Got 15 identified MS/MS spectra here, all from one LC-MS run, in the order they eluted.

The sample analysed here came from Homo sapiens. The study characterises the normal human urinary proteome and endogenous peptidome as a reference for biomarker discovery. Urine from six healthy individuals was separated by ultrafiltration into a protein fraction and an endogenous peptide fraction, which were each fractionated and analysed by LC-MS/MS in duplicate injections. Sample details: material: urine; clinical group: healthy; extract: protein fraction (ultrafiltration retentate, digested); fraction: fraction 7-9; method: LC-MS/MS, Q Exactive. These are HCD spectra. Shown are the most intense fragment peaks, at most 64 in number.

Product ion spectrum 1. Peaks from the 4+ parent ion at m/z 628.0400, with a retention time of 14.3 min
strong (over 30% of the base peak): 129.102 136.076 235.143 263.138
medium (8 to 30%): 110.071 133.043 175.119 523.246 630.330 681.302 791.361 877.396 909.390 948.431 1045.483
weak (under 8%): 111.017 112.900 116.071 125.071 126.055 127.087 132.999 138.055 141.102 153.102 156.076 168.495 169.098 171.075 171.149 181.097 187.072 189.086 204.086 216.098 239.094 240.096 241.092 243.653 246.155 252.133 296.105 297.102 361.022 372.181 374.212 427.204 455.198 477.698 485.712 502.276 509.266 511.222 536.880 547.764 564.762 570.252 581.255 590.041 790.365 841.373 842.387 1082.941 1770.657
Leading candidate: YVVVSHTAGSSC[Carbamidomethyl]NTPASC[Carbamidomethyl]QQQAR via the M+1 peak
P(correct): 90%
Ions assigned: 110.07 H immonium | 133.04 C(cam) immonium | 136.08 Y immonium | 141.10 internal PA-28 | 169.10 internal PA | 175.12 y1 | 216.10 internal NT | 235.14 a2 | 246.16 y2 | 263.14 b2 | 374.21 y3 | 502.28 y4 | 523.25 y9^2 | 564.76 y10-18^2 | 630.33 y5 | 790.37 y6 | 791.36 y6+i | 877.40 y7 | 948.43 y8 | 1045.48 y9

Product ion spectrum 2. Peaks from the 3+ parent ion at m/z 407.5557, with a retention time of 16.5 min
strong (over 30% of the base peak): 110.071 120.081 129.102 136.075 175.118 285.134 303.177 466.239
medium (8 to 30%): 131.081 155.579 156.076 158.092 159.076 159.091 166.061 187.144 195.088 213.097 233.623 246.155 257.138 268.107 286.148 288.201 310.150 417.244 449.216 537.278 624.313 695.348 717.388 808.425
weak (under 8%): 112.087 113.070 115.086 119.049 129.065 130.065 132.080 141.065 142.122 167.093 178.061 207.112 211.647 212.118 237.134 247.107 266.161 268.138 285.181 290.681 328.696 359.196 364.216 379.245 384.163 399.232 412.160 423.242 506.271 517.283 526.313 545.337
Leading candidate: FHKLASAYGAR
P(correct): 99%
Ions assigned: 110.07 H immonium | 112.09 R-17 immonium | 120.08 F immonium | 129.07 internal GA | 131.08 internal AS-28 | 136.08 Y immonium | 141.07 internal AS-18 | 158.09 y1-17 | 159.08 internal AS | 175.12 y1 | 233.62 y4^2 | 246.16 y2 | 257.14 a2 | 266.16 internal HK | 285.13 b2 | 286.15 y3-17 | 303.18 y3 | 379.25 internal HKL | 449.22 y4-17 | 466.24 y4 | 526.31 b4 | 537.28 y5 | 624.31 y6 | 695.35 y7 | 808.43 y8

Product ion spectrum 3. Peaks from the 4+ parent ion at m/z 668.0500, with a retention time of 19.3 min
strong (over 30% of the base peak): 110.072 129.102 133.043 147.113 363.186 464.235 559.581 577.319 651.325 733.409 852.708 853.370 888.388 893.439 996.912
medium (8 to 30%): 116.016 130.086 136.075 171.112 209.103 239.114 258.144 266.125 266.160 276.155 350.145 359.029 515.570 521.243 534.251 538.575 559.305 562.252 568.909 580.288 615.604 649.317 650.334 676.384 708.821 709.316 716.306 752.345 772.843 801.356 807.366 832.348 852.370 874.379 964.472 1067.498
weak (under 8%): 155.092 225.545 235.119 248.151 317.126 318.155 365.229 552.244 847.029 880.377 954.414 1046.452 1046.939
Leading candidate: LGEDHKQC[Carbamidomethyl]VPHDQC[Carbamidomethyl]AC[Carbamidomethyl]GVLTSEK via the M+1 peak
P(correct): 85%
Close rivals: something else (prob. 15%)
Ions assigned: 110.07 H immonium | 129.10 y1-18 | 130.09 y1-17 | 133.04 C(cam) immonium | 147.11 y1 | 171.11 b2 | 235.12 internal PH | 258.14 y2-18 | 266.16 internal HK | 276.16 y2 | 317.13 internal C[Carbamidomethyl]GV | 350.15 internal PHD | 363.19 y3 | 464.24 y4 | 515.57 b13^3 | 534.25 b9^2 | 552.24 b5 | 559.31 y5-18 | 568.91 b14^3 | 577.32 y5 | 676.38 y6 | 708.82 b12^2 | 733.41 y7 | 772.84 b13^2 | 801.36 y14^2 | 852.37 y22^3 | 852.71 y22^3+i | 888.39 b15^2 | 893.44 y8 | 964.47 y9 | 996.91 b17^2 | 1046.45 b18^2 | 1067.50 b9

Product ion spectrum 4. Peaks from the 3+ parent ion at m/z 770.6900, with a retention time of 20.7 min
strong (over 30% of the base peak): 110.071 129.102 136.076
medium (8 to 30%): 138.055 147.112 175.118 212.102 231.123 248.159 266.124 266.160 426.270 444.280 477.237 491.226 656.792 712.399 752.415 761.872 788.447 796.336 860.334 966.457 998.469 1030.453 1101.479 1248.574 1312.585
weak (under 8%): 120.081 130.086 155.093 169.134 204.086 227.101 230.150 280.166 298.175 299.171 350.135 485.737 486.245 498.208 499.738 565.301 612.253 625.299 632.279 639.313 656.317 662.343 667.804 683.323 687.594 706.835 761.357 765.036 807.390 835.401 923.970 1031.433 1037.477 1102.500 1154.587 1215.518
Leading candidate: HQKTPENYPNAGLTM[Oxidation]NYC[Carbamidomethyl]R
P(correct): 90%
Ions assigned: 110.07 H immonium | 136.08 Y immonium | 175.12 y1 | 212.10 internal PN | 227.10 internal PE | 230.15 internal KT | 266.12 b2 | 491.23 b8-17^2 | 498.21 y3 | 499.74 b8^2 | 612.25 y4 | 656.79 y11^2 | 796.34 y6-64 | 835.40 b7 | 860.33 y6 | 998.47 b8 | 1030.45 y8 | 1037.48 y9-64 | 1101.48 y9 | 1215.52 y10 | 1248.57 y11-64 | 1312.59 y11

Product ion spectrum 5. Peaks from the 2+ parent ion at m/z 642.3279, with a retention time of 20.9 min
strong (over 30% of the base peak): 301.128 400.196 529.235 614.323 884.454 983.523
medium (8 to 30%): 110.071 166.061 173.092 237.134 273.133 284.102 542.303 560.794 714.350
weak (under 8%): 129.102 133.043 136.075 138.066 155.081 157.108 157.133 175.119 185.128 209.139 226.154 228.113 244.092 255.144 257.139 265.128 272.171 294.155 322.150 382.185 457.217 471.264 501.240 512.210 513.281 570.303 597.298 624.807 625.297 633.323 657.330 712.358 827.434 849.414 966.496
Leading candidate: YHVGLGDAAQPR
P(correct): 99%
Ions assigned: 110.07 H immonium | 136.08 Y immonium | 157.11 y1-18 | 175.12 y1 | 209.14 internal HV-28 | 237.13 internal HV | 244.09 internal GDA | 255.14 y2-17 | 272.17 y2 | 273.13 a2 | 294.16 internal HVG | 301.13 b2 | 382.19 b3-18 | 400.20 b3 | 457.22 b4 | 471.26 y4 | 542.30 y5 | 560.79 y11^2 | 570.30 b5 | 633.32 precursor-18^2 | 657.33 y6 | 714.35 y7 | 827.43 y8 | 884.45 y9 | 966.50 y10-17 | 983.52 y10

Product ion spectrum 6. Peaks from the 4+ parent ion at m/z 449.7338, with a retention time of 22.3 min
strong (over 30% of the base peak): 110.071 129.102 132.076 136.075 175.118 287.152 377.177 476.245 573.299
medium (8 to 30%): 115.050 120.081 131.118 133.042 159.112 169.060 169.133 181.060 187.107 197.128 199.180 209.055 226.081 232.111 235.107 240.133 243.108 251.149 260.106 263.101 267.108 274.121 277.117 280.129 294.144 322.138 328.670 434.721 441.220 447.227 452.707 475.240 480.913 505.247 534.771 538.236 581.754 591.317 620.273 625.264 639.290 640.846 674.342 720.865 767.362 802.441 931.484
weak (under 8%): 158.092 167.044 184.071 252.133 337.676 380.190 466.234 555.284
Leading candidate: NQLC[Carbamidomethyl]VLHEKTPVSDR
P(correct): 99%
Ions assigned: 110.07 H immonium | 133.04 C(cam) immonium | 158.09 y1-17 | 159.11 internal VS-28 | 169.13 internal PV-28 | 175.12 y1 | 187.11 internal VS | 197.13 internal PV | 226.08 b2-17 | 232.11 internal C[Carbamidomethyl]V-28 | 243.11 b2 | 251.15 internal LH | 260.11 internal C[Carbamidomethyl]V | 267.11 internal HE | 274.12 internal LC[Carbamidomethyl] | 287.15 y5^2 | 328.67 y6-18^2 | 337.68 y6^2 | 377.18 y3 | 380.19 internal LHE | 476.25 y4 | 480.91 y12^3 | 534.77 y9^2 | 555.28 y5-18 | 573.30 y5 | 591.32 y10^2 | 640.85 y11^2 | 674.34 y6 | 720.87 y12^2 | 802.44 y7 | 931.48 y8

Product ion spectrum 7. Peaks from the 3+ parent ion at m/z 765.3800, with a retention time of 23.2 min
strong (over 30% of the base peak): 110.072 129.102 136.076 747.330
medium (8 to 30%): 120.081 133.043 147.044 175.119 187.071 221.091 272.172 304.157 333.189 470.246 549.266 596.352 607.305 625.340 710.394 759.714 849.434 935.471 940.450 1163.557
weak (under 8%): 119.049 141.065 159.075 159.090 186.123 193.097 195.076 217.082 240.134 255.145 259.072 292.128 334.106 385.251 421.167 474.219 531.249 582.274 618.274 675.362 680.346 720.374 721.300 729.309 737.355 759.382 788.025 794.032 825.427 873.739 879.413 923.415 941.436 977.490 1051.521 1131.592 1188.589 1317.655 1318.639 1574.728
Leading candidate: AGNYLRPYPVGEQEIHHTGR
P(correct): 90%
Ions assigned: 110.07 H immonium | 136.08 Y immonium | 141.07 internal TG-18 | 159.08 internal TG | 175.12 y1 | 187.07 internal GE | 304.16 y5^2 | 333.19 y3 | 470.25 y4 | 582.27 y10^2 | 607.31 y5 | 675.36 b6 | 680.35 y12^2 | 759.38 precursor-18^3 | 759.71 precursor-17^3 | 849.43 y7 | 935.47 b8 | 977.49 y8 | 1051.52 b19-18^2 | 1131.59 b10 | 1163.56 y10 | 1317.66 b12

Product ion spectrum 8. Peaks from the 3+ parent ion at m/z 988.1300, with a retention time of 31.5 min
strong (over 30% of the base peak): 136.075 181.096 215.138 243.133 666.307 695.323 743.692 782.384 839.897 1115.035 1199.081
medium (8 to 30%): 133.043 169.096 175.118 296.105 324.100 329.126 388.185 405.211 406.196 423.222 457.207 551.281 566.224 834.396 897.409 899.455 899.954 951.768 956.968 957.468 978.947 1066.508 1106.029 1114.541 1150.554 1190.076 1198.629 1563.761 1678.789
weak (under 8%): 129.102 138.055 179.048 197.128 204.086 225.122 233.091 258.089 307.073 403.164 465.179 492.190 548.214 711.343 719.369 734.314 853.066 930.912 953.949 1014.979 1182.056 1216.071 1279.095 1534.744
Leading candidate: EIYC[Carbamidomethyl]PAPPQIDN[Deamidated]GIIQGERDHYGYR
P(correct): 99%
Ions assigned: 133.04 C(cam) immonium | 136.08 Y immonium | 169.10 internal PA | 175.12 y1 | 215.14 a2 | 225.12 b2-18 | 243.13 b2 | 258.09 internal C[Carbamidomethyl]P | 296.11 internal YC[Carbamidomethyl]-28 | 324.10 internal YC[Carbamidomethyl] | 329.13 internal C[Carbamidomethyl]PA | 388.19 b3-18 | 406.20 b3 | 492.19 internal YC[Carbamidomethyl]PA | 548.21 b4-18 | 551.28 internal PPQID | 566.22 b4 | 666.31 internal PPQIDN[Deamidated] | 695.32 y5 | 734.31 b6 | 782.38 y13^2 | 839.90 y14^2 | 853.07 y22^3 | 897.41 y15^2 | 953.95 y16^2 | 1066.51 y18^2 | 1106.03 y19-18^2 | 1115.04 y19^2 | 1150.55 y20^2 | 1190.08 y21-18^2 | 1199.08 y21^2 | 1279.10 y22^2 | 1563.76 y13 | 1678.79 y14

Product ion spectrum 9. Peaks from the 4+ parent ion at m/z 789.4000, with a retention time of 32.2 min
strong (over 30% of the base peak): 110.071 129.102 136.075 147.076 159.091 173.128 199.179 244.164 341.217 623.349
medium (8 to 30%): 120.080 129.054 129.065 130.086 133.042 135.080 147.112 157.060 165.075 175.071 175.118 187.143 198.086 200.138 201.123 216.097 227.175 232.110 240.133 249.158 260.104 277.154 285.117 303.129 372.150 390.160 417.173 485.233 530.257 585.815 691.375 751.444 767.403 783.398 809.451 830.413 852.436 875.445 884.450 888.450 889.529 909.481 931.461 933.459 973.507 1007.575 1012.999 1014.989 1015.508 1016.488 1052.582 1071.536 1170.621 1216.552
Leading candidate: SSQSVLYSSNNK[Acetyl]NYLAWYQQKPGQPPK
P(correct): 90%
Ions assigned: 129.10 y1-18 | 130.09 y1-17 | 136.08 Y immonium | 147.08 a2 | 147.11 y1 | 157.06 b2-18 | 159.09 W immonium | 175.07 b2 | 198.09 internal SQ-18 | 216.10 internal SQ | 244.16 y2 | 249.16 internal LY-28 | 277.15 internal LY | 285.12 b3-18 | 303.13 b3 | 341.22 y3 | 372.15 b4-18 | 390.16 b4 | 585.82 y10^2 | 623.35 y6 | 751.44 y7 | 1170.62 y10

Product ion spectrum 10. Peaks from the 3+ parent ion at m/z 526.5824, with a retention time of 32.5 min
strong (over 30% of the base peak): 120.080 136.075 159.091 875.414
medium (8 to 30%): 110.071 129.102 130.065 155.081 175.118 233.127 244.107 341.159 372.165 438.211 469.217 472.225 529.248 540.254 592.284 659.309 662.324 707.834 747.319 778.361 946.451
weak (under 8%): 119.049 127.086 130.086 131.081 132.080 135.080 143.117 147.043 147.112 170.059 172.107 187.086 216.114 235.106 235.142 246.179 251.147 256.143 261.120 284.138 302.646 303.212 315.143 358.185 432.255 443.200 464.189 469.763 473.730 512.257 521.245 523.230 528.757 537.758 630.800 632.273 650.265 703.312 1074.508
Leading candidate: YPGWQAPWC[Carbamidomethyl]ERK
P(correct): 99%
Ions assigned: 127.09 internal PG-28 | 129.10 y1-18 | 130.09 y1-17 | 136.08 Y immonium | 147.11 y1 | 155.08 internal PG | 159.09 W immonium | 233.13 a2 | 244.11 internal GW | 256.14 internal PW-28 | 261.12 b2 | 284.14 internal PW | 303.21 y2 | 315.14 internal WQ | 341.16 internal PGW | 372.17 internal GWQ | 432.26 y3 | 438.21 y6^2 | 443.20 internal GWQA | 469.22 internal PGWQ | 472.23 y11^3 | 473.73 y7^2 | 528.76 y8-18^2 | 529.25 y8-17^2 | 537.76 y8^2 | 540.25 internal PGWQA | 592.28 y4 | 630.80 y9^2 | 632.27 b5 | 659.31 y10^2 | 703.31 b6 | 707.83 y11^2 | 778.36 y5 | 875.41 y6 | 946.45 y7 | 1074.51 y8

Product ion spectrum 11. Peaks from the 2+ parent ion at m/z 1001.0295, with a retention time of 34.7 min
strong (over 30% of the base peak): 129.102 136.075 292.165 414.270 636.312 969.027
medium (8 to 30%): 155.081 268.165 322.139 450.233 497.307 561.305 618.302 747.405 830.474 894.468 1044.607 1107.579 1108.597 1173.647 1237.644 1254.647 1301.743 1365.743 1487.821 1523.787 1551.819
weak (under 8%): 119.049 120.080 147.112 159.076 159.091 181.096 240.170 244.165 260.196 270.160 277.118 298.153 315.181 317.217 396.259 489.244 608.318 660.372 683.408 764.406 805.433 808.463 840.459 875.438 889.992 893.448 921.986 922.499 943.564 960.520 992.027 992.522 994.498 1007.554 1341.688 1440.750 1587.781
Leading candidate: SAYKWKETLFSVM[Oxidation]PGLK
P(correct): 99%
Ions assigned: 120.08 F immonium | 129.10 y1-18 | 136.08 Y immonium | 147.11 y1 | 155.08 internal PG | 159.08 b2 | 159.09 W immonium | 260.20 y2 | 268.17 internal PGL | 292.17 internal YK | 315.18 internal KW | 317.22 y3 | 322.14 b3 | 396.26 y4-18 | 414.27 y4 | 450.23 b4 | 497.31 y5-64 | 561.31 y5 | 608.32 a5 | 618.30 b5-18 | 636.31 b5 | 660.37 y6 | 683.41 y7-64 | 747.41 y7 | 764.41 b6 | 808.46 y14-64^2 | 830.47 y8-64 | 840.46 y14^2 | 875.44 b7-18 | 889.99 y15-64^2 | 893.45 b7 | 894.47 y8 | 921.99 y15^2 | 943.56 y9-64 | 969.03 precursor-64^2 | 992.03 precursor-18^2 | 992.52 precursor-18^2+i | 994.50 b8 | 1007.55 y9 | 1044.61 y10-64 | 1107.58 b9 | 1108.60 y10 | 1173.65 y11-64 | 1237.64 y11 | 1254.65 b10 | 1301.74 y12-64 | 1341.69 b11 | 1365.74 y12 | 1440.75 b12 | 1487.82 y13-64 | 1523.79 b13-64 | 1551.82 y13 | 1587.78 b13

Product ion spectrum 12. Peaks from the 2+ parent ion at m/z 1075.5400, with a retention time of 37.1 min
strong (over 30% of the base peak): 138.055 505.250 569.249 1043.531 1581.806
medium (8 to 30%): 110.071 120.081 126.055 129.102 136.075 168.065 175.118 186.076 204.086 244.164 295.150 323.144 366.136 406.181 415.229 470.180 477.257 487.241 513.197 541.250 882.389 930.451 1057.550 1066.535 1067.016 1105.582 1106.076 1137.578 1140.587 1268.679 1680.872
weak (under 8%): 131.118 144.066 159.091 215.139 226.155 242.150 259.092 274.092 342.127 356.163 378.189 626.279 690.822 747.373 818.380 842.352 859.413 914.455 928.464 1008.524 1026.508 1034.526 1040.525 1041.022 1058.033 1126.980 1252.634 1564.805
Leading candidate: GAGHM[Oxidation]VPTDKPLAAFTMFSR
P(correct): 90%
Ions assigned: 110.07 H immonium | 120.08 F immonium | 175.12 y1 | 226.16 internal KP | 295.15 a4 | 323.14 b4 | 406.18 b5-64 | 470.18 b5 | 505.25 b6-64 | 541.25 a6 | 569.25 b6 | 818.38 b9-64 | 859.41 y7 | 914.46 y16^2 | 930.45 y8 | 1026.51 y9-17 | 1043.53 y9 | 1067.02 precursor-17^2 | 1140.59 y10 | 1268.68 y11 | 1581.81 y14 | 1680.87 y15

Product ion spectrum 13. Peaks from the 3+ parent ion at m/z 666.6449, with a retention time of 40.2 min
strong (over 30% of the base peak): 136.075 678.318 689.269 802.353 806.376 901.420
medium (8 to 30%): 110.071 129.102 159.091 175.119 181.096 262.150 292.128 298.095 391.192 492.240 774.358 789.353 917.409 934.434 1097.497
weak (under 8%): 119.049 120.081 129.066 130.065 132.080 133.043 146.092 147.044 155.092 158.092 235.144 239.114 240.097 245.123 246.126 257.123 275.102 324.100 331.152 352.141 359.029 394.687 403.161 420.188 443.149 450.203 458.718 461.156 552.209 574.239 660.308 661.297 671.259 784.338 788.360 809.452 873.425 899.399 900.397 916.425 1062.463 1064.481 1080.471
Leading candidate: HC[Carbamidomethyl]YLDLVYQQWTESR
P(correct): 99%
Ions assigned: 110.07 H immonium | 133.04 C(cam) immonium | 136.08 Y immonium | 158.09 y1-17 | 159.09 W immonium | 175.12 y1 | 245.12 y2-17 | 257.12 internal QQ | 262.15 y2 | 292.13 internal YQ | 298.10 b2 | 324.10 internal C[Carbamidomethyl]Y | 331.15 y5-17^2 | 391.19 y3 | 394.69 y6-18^2 | 420.19 internal YQQ | 443.15 b3-18 | 458.72 y7-18^2 | 461.16 b3 | 492.24 y4 | 552.21 internal C[Carbamidomethyl]YLD | 574.24 b4 | 660.31 y5-18 | 661.30 y5-17 | 671.26 b5-18 | 678.32 y5 | 689.27 b5 | 774.36 a6 | 784.34 b6-18 | 788.36 y6-18 | 789.35 y6-17 | 802.35 b6 | 806.38 y6 | 873.43 a7 | 901.42 b7 | 916.43 y7-18 | 917.41 y7-17 | 934.43 y7 | 1064.48 b8 | 1080.47 y8-17 | 1097.50 y8

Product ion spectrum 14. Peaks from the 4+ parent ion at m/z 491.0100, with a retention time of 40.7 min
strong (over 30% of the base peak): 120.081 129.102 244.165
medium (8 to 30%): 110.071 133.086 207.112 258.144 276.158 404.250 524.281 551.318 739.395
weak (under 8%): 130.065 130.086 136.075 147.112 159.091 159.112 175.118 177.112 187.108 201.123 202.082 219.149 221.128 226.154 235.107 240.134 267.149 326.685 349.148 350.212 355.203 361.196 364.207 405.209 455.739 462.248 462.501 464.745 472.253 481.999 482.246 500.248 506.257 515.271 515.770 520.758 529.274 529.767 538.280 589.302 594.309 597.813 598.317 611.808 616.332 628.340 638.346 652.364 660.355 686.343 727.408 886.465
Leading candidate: DLRDKVNSFFSTFKEK
P(correct): 99%
Ions assigned: 120.08 F immonium | 129.10 y1-18 | 130.09 y1-17 | 147.11 y1 | 201.12 a2 | 202.08 internal NS | 207.11 internal SF-28 | 235.11 internal SF | 258.14 y2-18 | 276.16 y2 | 326.69 y5^2 | 349.15 internal NSF | 355.20 b6-18^2 | 361.20 y6-18^2 | 364.21 b6^2 | 404.25 y3 | 405.21 internal FKE | 455.74 b8-18^2 | 462.25 y15^4 | 462.50 y15^4+i | 464.75 b8^2 | 472.25 a4 | 500.25 b4 | 506.26 internal TFKE | 529.27 b9-18^2 | 529.77 b9-17^2 | 538.28 b9^2 | 551.32 y4 | 611.81 b10^2 | 628.34 b5 | 652.36 y5 | 727.41 b6 | 739.40 y6 | 886.47 y7

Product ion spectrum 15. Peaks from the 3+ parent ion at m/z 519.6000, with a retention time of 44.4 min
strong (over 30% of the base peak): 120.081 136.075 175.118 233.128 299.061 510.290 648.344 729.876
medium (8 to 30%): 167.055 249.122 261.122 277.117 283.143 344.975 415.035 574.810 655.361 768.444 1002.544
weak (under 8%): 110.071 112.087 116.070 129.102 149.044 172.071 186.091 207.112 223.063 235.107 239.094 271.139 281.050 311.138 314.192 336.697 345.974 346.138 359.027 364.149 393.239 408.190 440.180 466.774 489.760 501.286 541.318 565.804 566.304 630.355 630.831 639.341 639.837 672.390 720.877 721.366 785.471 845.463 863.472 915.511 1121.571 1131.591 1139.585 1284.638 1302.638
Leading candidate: PYFESFINNLRR via the M+1 peak
P(correct): 90%
Ions assigned: 112.09 R-17 immonium | 120.08 F immonium | 136.08 Y immonium | 175.12 y1 | 207.11 internal SF-28 | 233.13 a2 | 235.11 internal SF | 249.12 internal FE-28 | 261.12 b2 | 277.12 internal FE | 283.14 internal YF-28 | 311.14 internal YF | 314.19 y2-17 | 336.70 y5^2 | 346.14 internal FES-18 | 364.15 internal FES | 393.24 y6^2 | 408.19 b3 | 440.18 internal YFE | 466.77 y7^2 | 501.29 y8-18^2 | 510.29 y8^2 | 541.32 y4-17 | 565.80 y9-18^2 | 566.30 y9-18^2+i | 574.81 y9^2 | 639.34 y10-18^2 | 639.84 y10-17^2 | 648.34 y10^2 | 655.36 y5-17 | 672.39 y5 | 720.88 y11-18^2 | 721.37 y11-17^2 | 729.88 y11^2 | 768.44 y6-17 | 785.47 y6 | 915.51 y7-17 | 1002.54 y8-17 | 1131.59 y9-17